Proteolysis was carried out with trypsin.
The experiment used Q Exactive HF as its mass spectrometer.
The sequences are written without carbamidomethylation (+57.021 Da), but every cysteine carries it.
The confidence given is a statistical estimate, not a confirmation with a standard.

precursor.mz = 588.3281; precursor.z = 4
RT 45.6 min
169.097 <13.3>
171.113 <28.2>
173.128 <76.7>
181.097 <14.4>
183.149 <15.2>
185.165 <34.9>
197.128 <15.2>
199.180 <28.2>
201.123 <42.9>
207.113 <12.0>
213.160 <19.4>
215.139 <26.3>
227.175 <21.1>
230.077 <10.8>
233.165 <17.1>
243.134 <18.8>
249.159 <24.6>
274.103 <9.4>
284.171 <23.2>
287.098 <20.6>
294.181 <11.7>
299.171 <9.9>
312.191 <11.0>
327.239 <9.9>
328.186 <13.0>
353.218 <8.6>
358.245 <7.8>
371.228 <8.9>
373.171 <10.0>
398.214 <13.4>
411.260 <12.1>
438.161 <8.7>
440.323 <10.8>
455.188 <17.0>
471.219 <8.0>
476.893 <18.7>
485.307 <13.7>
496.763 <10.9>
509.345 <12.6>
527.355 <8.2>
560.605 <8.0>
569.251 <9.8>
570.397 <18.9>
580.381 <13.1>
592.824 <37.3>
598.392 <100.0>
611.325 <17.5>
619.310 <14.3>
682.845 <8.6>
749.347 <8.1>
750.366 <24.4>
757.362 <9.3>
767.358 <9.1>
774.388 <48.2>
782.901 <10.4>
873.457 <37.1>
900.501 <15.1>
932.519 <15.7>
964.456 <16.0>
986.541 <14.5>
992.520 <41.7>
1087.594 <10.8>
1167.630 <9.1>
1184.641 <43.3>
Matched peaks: 284.171 y2 +HK; 398.214 y3 +N; 611.325 y5 +NV; 774.388 y6 +Y; 873.457 y7 +V; 986.541 y8 +I; 1087.594 y9 +T; 1184.641 y10 +P; 592.824 y10^2+; 327.239 b3 +KVV; 440.323 b4 +I; 527.355 b5 +S; 598.392 b6 +A; 757.362 y6-NH3; 509.345 b5-H2O; 580.381 b6-H2O; 570.397 a6; 287.098 GND internal; 294.181 LPT-H2O internal; 312.191 LPT internal; 371.228 VISA internal; 411.260 PTIV internal; 455.188 PAGND internal
Possible sequences:
1. KVVISAPAGNDLPTIVYNVNHK picked at isotope +1: 80%
2. KVVISAPAGN[+0.9840]DLPTIVYNVNHK: 10%
The 1 Da shift has two readings: isotope or deamidation.